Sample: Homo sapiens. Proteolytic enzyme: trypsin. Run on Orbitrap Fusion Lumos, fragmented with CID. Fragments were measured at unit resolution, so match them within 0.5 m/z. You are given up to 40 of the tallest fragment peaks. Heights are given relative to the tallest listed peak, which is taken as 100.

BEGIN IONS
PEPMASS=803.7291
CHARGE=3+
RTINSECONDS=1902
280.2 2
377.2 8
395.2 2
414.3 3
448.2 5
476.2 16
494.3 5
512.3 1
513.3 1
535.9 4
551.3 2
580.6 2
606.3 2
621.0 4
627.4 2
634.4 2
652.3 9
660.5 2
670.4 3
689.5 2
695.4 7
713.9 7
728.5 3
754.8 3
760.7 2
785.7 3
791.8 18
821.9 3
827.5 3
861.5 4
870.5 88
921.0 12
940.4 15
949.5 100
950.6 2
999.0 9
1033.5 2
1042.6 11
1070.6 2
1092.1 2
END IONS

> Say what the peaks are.
y5	827.5
y5^2	414.3
y8	1070.6
y8^2	535.9
y10^2	621.0
y12^2	713.9
y12^3	476.2
y14^2	821.9
y15^2	870.5
y16^2	921.0
y17^2	949.5
y18^2	999.0
y19^2	1042.6
y20^3	728.5
b5	512.3
b17^2	791.8
y15-H2O^2	861.5
b4-H2O	395.2
b5-H2O	494.3
b6-H2O	551.3
b7-H2O	652.3

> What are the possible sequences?
EPVSVGTPSEGEGLGADGQEHK(+229.16)
Probability: 99%

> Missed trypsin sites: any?
None present.

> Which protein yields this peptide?
SURP and G-patch domain-containing protein 2 (SUGP2, Q8IX01), residues 1039 to 1060.

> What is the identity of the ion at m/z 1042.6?
The annotation at m/z 1042.6 is y19^2, which stands for the last 19 residues (SVGTPSEGEGLGADGQEHK), charge 2+.

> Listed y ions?
y5, y8, y10, y12, y14, y15, y16, y17, y18, y19 and y20.